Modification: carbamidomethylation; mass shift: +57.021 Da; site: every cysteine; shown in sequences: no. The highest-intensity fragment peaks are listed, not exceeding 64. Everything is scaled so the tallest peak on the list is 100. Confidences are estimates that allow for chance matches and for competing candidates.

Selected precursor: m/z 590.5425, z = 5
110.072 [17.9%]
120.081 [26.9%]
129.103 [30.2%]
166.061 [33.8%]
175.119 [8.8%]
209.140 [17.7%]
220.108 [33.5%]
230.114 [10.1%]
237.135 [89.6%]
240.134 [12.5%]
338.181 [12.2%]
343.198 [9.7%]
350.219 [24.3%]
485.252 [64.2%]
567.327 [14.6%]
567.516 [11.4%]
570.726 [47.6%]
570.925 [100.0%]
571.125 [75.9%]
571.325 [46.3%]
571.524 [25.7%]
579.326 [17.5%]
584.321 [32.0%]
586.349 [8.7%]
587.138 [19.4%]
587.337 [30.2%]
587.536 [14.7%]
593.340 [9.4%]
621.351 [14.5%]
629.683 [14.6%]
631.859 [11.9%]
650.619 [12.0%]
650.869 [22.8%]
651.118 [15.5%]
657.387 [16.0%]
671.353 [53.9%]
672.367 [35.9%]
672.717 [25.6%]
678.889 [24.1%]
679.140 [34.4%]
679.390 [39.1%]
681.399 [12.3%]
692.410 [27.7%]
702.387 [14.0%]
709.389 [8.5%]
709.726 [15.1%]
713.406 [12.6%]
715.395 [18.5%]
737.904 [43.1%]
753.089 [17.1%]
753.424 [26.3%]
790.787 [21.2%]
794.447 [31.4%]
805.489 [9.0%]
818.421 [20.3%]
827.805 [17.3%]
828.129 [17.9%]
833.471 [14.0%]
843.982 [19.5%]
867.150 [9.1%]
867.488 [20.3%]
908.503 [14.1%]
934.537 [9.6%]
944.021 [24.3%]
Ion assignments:
- 175.12: y1 +R
- 338.18: y2 +Y
- 485.25: y3 +F
- 584.32: y4 +V
- 671.35: y5 +S
- 818.42: y6 +F
- 702.39: y11^2+
- 737.90: y12^2+ +A
- 794.45: y13^2+ +I
- 843.98: y14^2+ +V
- 908.50: y15^2+ +E
- 944.02: y16^2+ +A
- 629.68: y16^3+
- 715.40: y18^3+ +EK
- 753.09: y19^3+ +L
- 790.79: y20^3+ +L
- 833.47: y21^3+ +Q
- 867.15: y22^3+ +T
- 570.73: y24^5+ +HL
- 237.14: b2 +VH
- 350.22: b3 +L
- 579.33: b5 +TQ
- 692.41: b6 +L
- 805.49: b7 +L
- 934.54: b8 +E
- 631.86: b11^2+ +KAE
- 681.40: b12^2+ +V
- 209.14: a2
- 587.14: prec-NH3^5+
- 230.11: int(TQ)
- 343.20: int(LTQ)
- 110.07: immonium H
- 120.08: immonium F
- 570.93: y24^5+ isotope
- 571.13: y24^5+ 2nd isotope
- 571.33: y24^5+ 3rd isotope
- 587.34: prec-NH3^5+ isotope
- 587.54: prec-NH3^5+ 2nd isotope
- 753.42: y19^3+ isotope
- 867.49: y22^3+ isotope
Ranking:
1. VHLTQLLEKAEVIAGRMLKFSVFYR: 90%
Calculated monoisotopic mass: 2947.6470 Da; Precursor error: +9.9 ppm; Bonds covered: 20 of 24; From protein: Phytanoyl-CoA hydroxylase-interacting protein-like (PHYHIPL, Q96FC7); Residues: 164-188; Organism: Homo sapiens; Precursor neutral mass: 2947.676 Da; Stretches of unproven order: G15-K19

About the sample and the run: Sampled organism(s): Homo sapiens. The enzyme used for digestion was trypsin. Fragmentation used: HCD.